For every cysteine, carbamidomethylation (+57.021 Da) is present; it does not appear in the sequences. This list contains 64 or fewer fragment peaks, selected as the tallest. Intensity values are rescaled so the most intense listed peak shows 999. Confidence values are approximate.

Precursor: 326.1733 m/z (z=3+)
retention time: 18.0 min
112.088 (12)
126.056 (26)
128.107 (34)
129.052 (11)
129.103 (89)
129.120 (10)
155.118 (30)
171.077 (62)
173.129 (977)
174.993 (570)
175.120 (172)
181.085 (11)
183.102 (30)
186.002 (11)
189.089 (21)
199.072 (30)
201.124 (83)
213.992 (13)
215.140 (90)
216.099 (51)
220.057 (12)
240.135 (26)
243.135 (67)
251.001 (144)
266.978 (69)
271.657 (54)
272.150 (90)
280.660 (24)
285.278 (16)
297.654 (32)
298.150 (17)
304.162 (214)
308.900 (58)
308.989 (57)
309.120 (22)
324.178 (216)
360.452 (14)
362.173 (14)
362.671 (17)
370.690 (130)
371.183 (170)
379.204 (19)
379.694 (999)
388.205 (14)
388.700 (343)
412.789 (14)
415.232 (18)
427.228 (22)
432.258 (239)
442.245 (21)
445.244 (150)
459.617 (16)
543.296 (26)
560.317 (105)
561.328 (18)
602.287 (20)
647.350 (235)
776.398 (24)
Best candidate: SLESQKER
Conf.: 0.99
Modifications: none; Elemental formula: C39H69N13O16; Theoretical neutral mass: 975.4985 Da; Error: -0.5 ppm; Matched intensity: 69%; Bond coverage: 7 of 7; Protein match: Leucine carboxyl methyltransferase 1 (LCMT1, Q9UIC8); Location: 260-267; Taxon: Homo sapiens; Measured neutral mass: 975.498 Da; Residues the ladder does not order: none
Explained peaks: 175.120 (y1 +R); 304.162 (y2 +E); 432.258 (y3 +K); 560.317 (y4 +Q); 280.660 (y4++); 647.350 (y5 +S); 324.178 (y5++); 776.398 (y6 +E); 388.700 (y6++); 445.244 (y7++ +L); 201.124 (b2 +SL); 415.232 (y3-NH3); 543.296 (y4-NH3); 271.657 (y4-H2O++); 272.150 (y4-NH3++); 379.694 (y6-H2O++); 173.129 (a2); 215.140 (internal-LE-CO); 216.099 (internal-SQ); 243.135 (internal-LE); 112.088 (imm(R-NH3))

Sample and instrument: The sample derives from Homo sapiens. Digest: trypsin. The peptide ions were fragmented by HCD.